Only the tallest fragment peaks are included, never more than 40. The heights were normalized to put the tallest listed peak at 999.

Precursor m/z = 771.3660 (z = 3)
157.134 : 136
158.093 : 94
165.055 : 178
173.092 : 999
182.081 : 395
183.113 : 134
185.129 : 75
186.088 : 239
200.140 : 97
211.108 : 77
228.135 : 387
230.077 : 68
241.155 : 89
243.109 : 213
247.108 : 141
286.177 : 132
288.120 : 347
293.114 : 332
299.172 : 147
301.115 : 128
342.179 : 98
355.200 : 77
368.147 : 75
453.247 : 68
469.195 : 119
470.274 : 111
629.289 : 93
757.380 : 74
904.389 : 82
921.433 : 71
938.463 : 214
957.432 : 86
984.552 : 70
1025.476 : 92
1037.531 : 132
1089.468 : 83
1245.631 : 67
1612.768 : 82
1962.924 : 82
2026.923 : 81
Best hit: TAINADNGEM[Oxidation]NKVKNQVTGEY
Reliability: very likely, 90%
Lower-ranked matches: none
Mods: oxidation on M10 | Theoretical neutral mass: 2311.0750 Da | Share of listed intensity explained: 79% | Cleavages seen: 9 of 20 | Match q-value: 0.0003 | Protein: Probable aconitate hydratase, mitochondrial (aco-2, P34455)
Identified fragments: 182.081 (y1), 368.147 (y3), 469.195 (y4), 938.463 (y8), 1037.531 (y9), 1612.768 (y14), 921.433 (y16 2+), 2026.923 (y18), 173.092 (b2), 286.177 (b3), 293.114 (y2-H2O), 1962.924 (y18-CH4SO), 453.247 (b5-H2O), 157.134 (internal AI-CO), 158.093 (internal NA-CO), 185.129 (internal AI), 186.088 (internal NA), 200.140 (internal IN-CO), 228.135 (internal IN), 230.077 (internal DN), 243.109 (internal NQ), 288.120 (internal TGE), 299.172 (internal AIN), 301.115 (internal NAD), 342.179 (internal NQV), 470.274 (internal VKNQ)

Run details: Sample origin: Caenorhabditis elegans. The sample: strain: syp-4::ha(ie29); gfp::cosa-1(meIs8); genotype: HA-tagged SYP-4, GFP-tagged COSA-1; material: meiotic nuclei from germline; time: young adult (48 hours after L1); medium: peptone-enriched nematode growth medium with E. coli OP50; treatment: bait: anti-HA antibody (SYP-4::HA); extract: anti-HA immunoprecipitation, in-gel digestion. Protein cleavage by chymotrypsin.